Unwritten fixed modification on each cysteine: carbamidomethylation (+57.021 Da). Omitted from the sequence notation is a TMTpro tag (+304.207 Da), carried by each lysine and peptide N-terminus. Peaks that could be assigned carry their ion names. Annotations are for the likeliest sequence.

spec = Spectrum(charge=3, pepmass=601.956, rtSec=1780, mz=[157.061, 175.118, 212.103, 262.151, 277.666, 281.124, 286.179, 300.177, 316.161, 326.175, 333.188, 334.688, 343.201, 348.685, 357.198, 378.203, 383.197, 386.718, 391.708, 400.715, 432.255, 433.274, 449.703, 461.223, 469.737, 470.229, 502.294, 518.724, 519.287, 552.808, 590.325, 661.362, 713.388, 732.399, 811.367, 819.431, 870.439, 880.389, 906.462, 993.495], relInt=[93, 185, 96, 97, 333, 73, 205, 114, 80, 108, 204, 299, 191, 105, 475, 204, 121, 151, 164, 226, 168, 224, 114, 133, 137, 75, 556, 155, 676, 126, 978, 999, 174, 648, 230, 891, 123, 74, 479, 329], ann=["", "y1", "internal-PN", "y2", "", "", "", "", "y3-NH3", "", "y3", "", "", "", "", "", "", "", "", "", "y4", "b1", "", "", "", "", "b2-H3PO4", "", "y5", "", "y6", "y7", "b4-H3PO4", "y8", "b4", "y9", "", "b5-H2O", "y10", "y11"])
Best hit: QS[Phospho]PNSSSAAASVASR 0.99
PTMs: phosphorylation on S2 | Formula: C63[13C]7H120N21[15N]2O30P | Calculated monoisotopic mass: 1802.8485 Da | Backbone bonds with an ion: 12 of 14 | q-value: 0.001 | Protein: Probable E3 ubiquitin-protein ligase IRF2BPL (IRF2BPL, Q9H1B7) | Protein positions: 214-228 | Organism: Homo sapiens | Observed mass: 1802.846 Da

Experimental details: Sample species: Homo sapiens. Sample conditions: run type: fraction series; extract: Fe-NTA phosphopeptide enrichment; fraction: 20. Protease used: trypsin. How were the spectra acquired? On Orbitrap Ascend, using HCD.